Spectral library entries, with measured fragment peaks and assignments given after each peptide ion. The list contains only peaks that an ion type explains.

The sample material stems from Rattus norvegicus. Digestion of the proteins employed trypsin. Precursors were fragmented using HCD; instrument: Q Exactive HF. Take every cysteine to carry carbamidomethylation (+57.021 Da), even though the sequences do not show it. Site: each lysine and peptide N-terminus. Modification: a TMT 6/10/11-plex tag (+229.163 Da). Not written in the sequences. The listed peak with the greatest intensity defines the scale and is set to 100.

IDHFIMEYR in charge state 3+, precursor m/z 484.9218
102.056	2	imm. E
104.053	2	imm. M
110.072	73	imm. H
112.087	2	imm. R-NH3
120.081	100	imm. F
136.076	8	imm. Y
158.092	6	y1-NH3
175.120	12	y1
230.171	10	intact tag
233.165	9	int. FI-CO
253.093	2	int. DH
261.091	4	int. ME
261.161	2	int. FI
298.174	26	b3++
315.261	2	a1
321.154	7	y2-NH3
338.183	30	y2
343.255	3	b1
371.708	10	b4++
374.175	2	int. IME
428.251	2	b5++
458.282	58	b2
467.225	8	y3
567.345	10	a3
577.329	5	b3-H2O
581.238	2	y4-NH3
595.341	55	b3
598.266	44	y4
711.351	35	y5
742.413	6	b4
858.421	11	y6
Chance of being right: 0.99

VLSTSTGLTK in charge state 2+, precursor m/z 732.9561
230.171	100	intact tag
301.244	27	a1
329.239	58	b1
376.276	30	y1
414.330	4	a2
442.324	29	b2
477.325	19	y2
529.355	16	b3
590.411	5	y3
612.399	3	b4-H2O
630.404	8	b4
647.430	16	y4
717.433	8	b5
723.957	16	p-H2O++
748.479	11	y5
818.483	7	b6
835.514	14	y6
875.511	6	b7
936.561	11	y7
988.588	10	b8
1023.590	27	y8
1089.629	6	b9
1136.676	32	y9
Chance of being right: 0.99